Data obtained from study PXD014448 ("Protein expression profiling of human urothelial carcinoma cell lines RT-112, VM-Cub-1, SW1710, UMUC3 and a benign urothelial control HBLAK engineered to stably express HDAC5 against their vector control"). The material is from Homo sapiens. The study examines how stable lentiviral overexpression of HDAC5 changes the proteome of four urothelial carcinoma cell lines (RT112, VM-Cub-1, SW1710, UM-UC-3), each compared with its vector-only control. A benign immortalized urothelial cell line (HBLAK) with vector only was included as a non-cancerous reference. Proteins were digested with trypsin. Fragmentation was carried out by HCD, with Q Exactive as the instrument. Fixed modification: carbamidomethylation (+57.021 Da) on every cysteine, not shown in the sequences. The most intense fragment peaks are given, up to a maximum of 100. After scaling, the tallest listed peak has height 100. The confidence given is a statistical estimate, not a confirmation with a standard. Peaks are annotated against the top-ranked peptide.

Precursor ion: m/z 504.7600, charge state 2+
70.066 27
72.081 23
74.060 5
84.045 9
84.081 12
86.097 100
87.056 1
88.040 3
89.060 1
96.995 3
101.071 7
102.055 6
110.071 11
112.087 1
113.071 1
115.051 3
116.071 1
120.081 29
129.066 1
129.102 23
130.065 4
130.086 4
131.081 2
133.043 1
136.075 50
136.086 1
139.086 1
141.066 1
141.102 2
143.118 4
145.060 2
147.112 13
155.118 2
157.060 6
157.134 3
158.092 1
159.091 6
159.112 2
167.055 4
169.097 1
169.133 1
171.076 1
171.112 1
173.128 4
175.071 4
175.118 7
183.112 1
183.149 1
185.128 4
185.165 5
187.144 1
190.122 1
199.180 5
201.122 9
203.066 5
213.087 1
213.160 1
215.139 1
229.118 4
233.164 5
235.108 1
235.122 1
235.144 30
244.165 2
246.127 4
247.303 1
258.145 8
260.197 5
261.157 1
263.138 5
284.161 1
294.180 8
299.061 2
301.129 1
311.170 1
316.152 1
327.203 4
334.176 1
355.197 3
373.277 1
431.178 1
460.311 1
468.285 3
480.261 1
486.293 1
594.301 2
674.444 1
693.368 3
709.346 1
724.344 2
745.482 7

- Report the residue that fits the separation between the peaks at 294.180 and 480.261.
  The match is tryptophan (W): gap 186.081, residue mass 186.079.

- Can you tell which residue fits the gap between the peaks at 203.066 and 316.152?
  The gap equals 113.086 and corresponds to leucine or isoleucine (L/I), which has a residue mass of 113.084.

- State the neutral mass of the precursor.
  With 1.00728 as the proton mass, (m/z − 1.00728) × 2 = 1007.505 Da.

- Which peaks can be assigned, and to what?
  {"147.112": "y1 +K", "294.180": "y2 +F", "480.261": "y3 +W", "594.301": "y4 +N", "693.368": "y5 +V", "203.066": "b2 +SD", "316.152": "b3 +L", "129.102": "y1-H2O", "130.086": "y1-NH3", "175.071": "a2", "327.203": "int. LVN", "72.081": "immonium V", "84.081": "immonium K-NH3", "86.097": "immonium L/I", "87.056": "immonium N", "88.040": "immonium D", "120.081": "immonium F", "159.091": "immonium W"}

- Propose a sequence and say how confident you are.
  1. SDLVNWFK: 99%
Likely co-fragmented peptide: YVALTSLLK [z=2] - y2 260.197, b2 263.138, b3 334.176, y3 373.277, y4 460.311, y6 674.444, y7 745.482